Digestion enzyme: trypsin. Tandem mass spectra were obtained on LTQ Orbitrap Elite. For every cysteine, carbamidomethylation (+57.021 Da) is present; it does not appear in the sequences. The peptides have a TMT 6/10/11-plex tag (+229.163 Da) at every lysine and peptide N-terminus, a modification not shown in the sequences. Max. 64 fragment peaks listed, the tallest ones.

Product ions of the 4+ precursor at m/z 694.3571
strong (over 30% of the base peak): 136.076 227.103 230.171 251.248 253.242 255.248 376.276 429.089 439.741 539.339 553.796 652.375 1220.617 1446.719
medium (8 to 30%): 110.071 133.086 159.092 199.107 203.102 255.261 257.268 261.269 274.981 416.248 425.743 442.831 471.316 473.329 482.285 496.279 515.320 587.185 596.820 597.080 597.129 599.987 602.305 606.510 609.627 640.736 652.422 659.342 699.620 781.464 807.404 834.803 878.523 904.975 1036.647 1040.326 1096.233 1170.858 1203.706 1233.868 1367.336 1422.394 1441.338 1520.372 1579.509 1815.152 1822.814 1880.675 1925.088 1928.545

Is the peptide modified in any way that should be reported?
Modifications to report: none.

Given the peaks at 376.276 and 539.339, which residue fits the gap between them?
The residue mass of tyrosine (Y) is 163.063, which matches the gap of 163.063.

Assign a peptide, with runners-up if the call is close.
WVHPEIDNPEYTADPEIYK
ID confidence: very high

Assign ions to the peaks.
110.071 [imm(H)], 136.076 [imm(Y)], 159.092 [imm(W)], 199.107 [internal PE-CO], 227.103 [internal PE], 230.171 [cleaved tag], 376.276 [y1], 416.248 [b1], 439.741 [b5^2], 496.279 [b6^2], 515.320 [b2], 539.339 [y2], 553.796 [b7^2], 602.305 [b8-NH3^2], 652.375 [b3], 652.422 [y3], 659.342 [b9^2], 781.464 [y4], 878.523 [y5], 1220.617 [b8], 1446.719 [b10]

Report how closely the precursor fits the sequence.
Error -0.4 ppm vs. calculated m/z 694.3574.

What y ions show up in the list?
y1, y2, y3, y4 and y5.